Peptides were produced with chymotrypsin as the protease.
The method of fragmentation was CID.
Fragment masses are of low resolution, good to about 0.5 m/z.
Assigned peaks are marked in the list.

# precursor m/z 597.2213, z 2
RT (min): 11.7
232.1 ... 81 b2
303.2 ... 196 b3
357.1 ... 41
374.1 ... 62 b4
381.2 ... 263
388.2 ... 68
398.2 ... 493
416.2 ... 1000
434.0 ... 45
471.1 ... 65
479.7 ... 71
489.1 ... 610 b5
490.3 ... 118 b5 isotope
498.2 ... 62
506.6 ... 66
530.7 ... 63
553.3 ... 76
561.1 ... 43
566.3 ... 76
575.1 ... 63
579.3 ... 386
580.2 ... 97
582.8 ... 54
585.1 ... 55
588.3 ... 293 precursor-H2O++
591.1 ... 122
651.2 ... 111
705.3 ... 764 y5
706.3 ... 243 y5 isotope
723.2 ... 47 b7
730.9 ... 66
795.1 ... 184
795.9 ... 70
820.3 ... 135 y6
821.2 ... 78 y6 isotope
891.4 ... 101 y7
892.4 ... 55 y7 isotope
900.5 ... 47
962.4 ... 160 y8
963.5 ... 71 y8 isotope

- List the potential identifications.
  1. C[+57.0215]AAADPHEC[+57.0215]Y | high, 99%

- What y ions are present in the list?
  y5, y6, y7 and y8.

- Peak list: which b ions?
  b2, b3, b4, b5 and b7.

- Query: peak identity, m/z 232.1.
  That peak, m/z 232.1, is b2: the first 2 residues (CA), charge 1+.